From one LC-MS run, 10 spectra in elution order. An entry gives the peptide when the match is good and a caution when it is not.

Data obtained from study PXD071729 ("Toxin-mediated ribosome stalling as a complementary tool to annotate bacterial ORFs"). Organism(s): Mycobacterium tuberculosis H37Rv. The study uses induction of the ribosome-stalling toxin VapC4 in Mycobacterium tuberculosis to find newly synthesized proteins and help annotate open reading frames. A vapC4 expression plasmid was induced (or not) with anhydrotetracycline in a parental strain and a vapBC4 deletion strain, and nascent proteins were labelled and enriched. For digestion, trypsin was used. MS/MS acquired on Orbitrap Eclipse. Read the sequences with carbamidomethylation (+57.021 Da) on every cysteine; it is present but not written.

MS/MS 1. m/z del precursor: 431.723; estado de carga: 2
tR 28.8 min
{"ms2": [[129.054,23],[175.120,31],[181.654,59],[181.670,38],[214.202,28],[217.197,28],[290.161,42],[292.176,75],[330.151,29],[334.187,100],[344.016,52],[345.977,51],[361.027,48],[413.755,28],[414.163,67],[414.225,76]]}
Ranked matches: no reliable match

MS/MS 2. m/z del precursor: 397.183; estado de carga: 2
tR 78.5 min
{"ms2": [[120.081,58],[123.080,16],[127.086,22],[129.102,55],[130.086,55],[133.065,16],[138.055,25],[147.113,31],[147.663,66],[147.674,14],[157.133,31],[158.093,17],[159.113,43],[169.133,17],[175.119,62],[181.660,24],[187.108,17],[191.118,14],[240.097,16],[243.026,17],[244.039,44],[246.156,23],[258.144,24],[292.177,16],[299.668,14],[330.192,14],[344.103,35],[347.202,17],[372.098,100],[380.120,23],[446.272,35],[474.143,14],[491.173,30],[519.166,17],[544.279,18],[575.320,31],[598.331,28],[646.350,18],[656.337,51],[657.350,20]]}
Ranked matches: unidentified

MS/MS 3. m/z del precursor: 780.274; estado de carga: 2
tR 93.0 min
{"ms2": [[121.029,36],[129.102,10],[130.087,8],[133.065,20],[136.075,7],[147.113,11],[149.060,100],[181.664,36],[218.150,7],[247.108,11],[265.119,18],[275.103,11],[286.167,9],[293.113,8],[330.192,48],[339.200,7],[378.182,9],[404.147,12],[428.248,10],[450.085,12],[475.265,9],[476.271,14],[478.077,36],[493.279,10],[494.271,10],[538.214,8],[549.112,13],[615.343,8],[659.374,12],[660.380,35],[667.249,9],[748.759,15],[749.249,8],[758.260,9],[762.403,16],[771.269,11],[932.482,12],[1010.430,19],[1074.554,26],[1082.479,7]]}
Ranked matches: none found

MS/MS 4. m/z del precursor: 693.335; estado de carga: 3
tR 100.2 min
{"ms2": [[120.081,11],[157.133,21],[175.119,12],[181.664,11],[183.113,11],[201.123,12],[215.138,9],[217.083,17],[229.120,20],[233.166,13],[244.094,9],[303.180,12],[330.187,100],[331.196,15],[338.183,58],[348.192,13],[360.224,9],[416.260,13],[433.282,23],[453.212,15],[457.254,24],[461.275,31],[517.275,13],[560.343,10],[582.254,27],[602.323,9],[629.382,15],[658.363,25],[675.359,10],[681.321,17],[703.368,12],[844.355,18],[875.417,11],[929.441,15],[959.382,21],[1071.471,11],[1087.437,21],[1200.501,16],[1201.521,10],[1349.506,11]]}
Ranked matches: no reliable match

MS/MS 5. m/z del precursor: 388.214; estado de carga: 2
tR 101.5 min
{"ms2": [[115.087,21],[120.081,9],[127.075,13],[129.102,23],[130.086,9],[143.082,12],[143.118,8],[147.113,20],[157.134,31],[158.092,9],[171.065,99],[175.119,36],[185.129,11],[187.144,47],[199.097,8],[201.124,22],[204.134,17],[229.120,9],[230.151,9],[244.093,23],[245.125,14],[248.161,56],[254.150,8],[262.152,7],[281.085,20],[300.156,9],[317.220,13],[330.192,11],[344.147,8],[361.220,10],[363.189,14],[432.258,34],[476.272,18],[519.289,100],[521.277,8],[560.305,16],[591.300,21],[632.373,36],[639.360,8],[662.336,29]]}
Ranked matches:
* LSDLEAK	0.25
* other	0.75
Peak labels: 129.10: y1-H2O, 130.09: y1-NH3, 147.11: y1, 201.12: b2, 662.34: y6
Probably co-isolated: AALSAVSR, charge 2, m/z 387.73; its peaks: 143.08: b2, 175.12: y1, 262.15: y2, 361.22: y3, 432.26: y4, 519.29: y5, 632.37: y6

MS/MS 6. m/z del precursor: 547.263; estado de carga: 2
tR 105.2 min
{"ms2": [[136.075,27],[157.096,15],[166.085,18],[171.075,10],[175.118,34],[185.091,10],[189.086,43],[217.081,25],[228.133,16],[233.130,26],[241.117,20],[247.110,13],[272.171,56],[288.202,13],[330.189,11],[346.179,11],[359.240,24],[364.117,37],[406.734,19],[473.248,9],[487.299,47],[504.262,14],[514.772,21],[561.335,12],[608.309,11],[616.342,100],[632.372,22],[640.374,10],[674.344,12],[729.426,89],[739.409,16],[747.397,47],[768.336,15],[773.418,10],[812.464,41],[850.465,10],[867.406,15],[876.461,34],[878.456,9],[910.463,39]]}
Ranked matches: no confident match
A peptide near this m/z would explain some peaks: SEM(ox)IEQALR, charge 2, m/z 546.77; its peaks: 175.12: y1, 217.08: b2, 288.20: y2, 359.24: y3, 364.12: b3, 487.30: y4, 616.34: y5, 729.43: y6, 876.46: y7

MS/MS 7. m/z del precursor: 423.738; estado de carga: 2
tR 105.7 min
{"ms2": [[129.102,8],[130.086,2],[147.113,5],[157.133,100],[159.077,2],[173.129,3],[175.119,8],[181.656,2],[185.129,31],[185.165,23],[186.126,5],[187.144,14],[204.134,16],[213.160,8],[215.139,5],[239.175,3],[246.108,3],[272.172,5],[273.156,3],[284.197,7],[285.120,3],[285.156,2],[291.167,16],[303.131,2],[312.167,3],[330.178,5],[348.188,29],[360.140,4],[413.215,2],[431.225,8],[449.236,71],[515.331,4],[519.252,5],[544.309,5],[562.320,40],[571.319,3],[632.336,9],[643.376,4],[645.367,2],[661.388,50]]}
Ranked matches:
* ANLIGSSGK	0.45
* other	0.55
Peak labels: 129.10: y1-H2O, 130.09: y1-NH3, 147.11: y1, 186.13: y2-H2O, 204.13: y2, 273.16: y3-H2O, 291.17: y3, 643.38: y7-H2O, 661.39: y7

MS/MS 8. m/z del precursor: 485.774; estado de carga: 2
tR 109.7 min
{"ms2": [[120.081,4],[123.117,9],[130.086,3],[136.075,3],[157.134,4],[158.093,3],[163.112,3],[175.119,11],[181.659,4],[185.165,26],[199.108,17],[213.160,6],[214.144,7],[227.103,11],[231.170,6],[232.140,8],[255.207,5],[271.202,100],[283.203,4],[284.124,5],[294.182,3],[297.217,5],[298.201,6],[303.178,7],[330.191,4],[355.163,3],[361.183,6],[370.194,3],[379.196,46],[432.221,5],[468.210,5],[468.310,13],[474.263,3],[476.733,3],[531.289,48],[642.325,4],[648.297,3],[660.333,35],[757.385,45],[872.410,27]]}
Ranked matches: none found
A peptide near this m/z would explain some peaks: LVPEGIEGR, charge 2, m/z 485.27; its peaks: 175.12: y1, 213.16: b2, 232.14: y2, 361.18: y3, 474.26: y4, 531.29: y5, 660.33: y6, 757.39: y7

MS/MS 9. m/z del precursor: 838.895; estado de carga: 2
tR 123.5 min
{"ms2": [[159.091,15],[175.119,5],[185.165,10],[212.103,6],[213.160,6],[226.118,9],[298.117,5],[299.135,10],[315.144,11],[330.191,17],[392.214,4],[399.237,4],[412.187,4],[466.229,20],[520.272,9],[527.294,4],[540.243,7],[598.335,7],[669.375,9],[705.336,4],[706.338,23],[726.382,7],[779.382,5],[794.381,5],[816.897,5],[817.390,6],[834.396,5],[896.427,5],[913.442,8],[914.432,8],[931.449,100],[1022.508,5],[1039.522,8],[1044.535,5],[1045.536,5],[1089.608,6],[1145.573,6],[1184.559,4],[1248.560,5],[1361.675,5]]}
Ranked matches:
* VTIDPDVM(ox)GGMPCIR	0.35
* VTIDPDVMGGM(ox)PCIR	0.20
* other	0.45
Peak labels (first sequence): 175.12: y1, 1184.56: y11-CH4SO, 1248.56: y11

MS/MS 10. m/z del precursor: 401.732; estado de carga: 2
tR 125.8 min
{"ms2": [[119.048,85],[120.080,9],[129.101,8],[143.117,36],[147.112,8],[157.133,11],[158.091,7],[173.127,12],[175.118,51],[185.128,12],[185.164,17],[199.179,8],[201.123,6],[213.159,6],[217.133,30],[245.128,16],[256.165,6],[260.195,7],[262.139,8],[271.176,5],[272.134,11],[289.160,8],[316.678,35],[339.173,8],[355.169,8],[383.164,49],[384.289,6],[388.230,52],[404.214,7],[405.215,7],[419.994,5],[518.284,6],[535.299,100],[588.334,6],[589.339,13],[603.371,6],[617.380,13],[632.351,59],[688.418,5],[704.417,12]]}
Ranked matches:
* AVPFVNR	0.90
Modified residues: none
Chemical formula: C37H59N11O9
Theoretical neutral mass: 801.4497 Da
Stretches of unproven order: A1-V2
Peak labels: 120.08: imm F, 143.12: a2, 158.09: y1-NH3, 175.12: y1, 217.13: internal-PF-CO, 245.13: internal-PF, 272.13: y2-NH3, 289.16: y2, 316.68: y5(2+), 388.23: y3, 535.30: y4, 632.35: y5